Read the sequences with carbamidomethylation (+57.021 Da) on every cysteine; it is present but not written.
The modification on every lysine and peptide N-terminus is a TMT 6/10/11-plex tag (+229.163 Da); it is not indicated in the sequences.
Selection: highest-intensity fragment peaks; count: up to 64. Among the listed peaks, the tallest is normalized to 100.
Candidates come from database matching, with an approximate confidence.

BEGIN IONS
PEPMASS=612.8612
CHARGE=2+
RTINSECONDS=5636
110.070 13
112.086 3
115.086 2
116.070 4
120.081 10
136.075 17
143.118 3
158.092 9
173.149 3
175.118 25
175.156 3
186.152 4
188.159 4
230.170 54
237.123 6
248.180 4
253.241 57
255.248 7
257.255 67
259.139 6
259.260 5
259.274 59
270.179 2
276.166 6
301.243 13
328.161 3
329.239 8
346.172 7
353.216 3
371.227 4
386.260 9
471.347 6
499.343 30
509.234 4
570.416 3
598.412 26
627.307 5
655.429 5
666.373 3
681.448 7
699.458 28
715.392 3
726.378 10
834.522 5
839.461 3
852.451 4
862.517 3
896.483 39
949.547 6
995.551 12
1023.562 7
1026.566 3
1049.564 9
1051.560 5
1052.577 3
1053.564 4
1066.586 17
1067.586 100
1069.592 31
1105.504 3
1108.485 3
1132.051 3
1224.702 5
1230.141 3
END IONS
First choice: VGIVTYSTR
Match confidence: firm, 99%
Alternative assignments: none
PTMs: only the fixed ones | Formula: C52[13C]4H94N13[15N]O16 | Explained intensity: 41% | Bond coverage: 8 of 8 | Protein's organism: Mytilus galloprovincialis | Measured neutral mass: 1223.708 Da | Residues the ladder does not order: none
Fragment matches: 112.09 (imm(R-NH3)), 136.08 (imm(Y)), 158.09 (y1-NH3+), 175.12 (y1+), 230.17 (intact tag), 259.14 (y2-NH3+), 270.18 (GIV internal), 276.17 (y2+), 301.24 (a1+), 329.24 (b1+), 346.17 (y3-NH3+), 371.23 (GIVT internal), 386.26 (b2+), 471.35 (a3+), 499.34 (b3+), 509.23 (y4-NH3+), 570.42 (a4+), 598.41 (b4+), 627.31 (y5+), 681.45 (b5-H2O+), 699.46 (b5+), 726.38 (y6+), 834.52 (a6+), 839.46 (y7+), 862.52 (b6+), 896.48 (y8+), 949.55 (b7+)

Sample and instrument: organism=Mytilus galloprovincialis. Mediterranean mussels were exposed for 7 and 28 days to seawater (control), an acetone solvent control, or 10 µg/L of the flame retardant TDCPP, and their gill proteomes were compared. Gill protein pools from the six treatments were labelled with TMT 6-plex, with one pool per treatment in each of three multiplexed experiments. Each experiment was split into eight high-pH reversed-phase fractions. Conditions of this sample: run type: fraction series; material: gills; mixed conditions: control, solvent control (acetone) and TDCPP 10 µg/L at 7 and 28 days; extract: high pH reversed-phase peptide fraction; fraction: fraction 6. Digestion of the proteins employed trypsin. Measured on LTQ Orbitrap Elite.